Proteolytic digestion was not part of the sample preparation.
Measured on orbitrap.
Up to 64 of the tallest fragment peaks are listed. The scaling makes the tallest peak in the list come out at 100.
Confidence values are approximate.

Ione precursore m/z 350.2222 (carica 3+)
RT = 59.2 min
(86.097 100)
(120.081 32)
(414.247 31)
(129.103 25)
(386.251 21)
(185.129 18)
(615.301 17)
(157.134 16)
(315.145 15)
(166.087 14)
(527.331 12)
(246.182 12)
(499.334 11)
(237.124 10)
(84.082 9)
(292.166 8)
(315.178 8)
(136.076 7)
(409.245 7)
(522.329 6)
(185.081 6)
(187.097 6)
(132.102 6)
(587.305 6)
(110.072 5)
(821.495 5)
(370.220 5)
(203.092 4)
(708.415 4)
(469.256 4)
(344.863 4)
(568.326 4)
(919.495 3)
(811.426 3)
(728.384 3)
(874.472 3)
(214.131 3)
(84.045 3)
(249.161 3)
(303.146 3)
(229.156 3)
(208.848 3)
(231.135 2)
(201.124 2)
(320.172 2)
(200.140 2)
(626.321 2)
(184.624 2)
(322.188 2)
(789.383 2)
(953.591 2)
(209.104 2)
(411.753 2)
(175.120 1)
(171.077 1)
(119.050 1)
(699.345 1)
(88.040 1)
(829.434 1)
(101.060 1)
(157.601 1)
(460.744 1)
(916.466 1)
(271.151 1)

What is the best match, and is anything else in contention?
GRTVILYKV (99%)

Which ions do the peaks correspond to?
  86.097 immonium L/I
  414.247 b4
  386.251 a4
  527.331 b5
  246.182 y2
  499.334 a5
  84.082 immonium K-NH3
  315.178 b3
  136.076 immonium Y
  409.245 y3
  522.329 y4
  214.131 b2
  229.156 y2-NH3

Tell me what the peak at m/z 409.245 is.
That's y3 at m/z 409.245, in other words the last 3 residues (YKV), charge 1+.

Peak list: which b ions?
b2, b3, b4 and b5.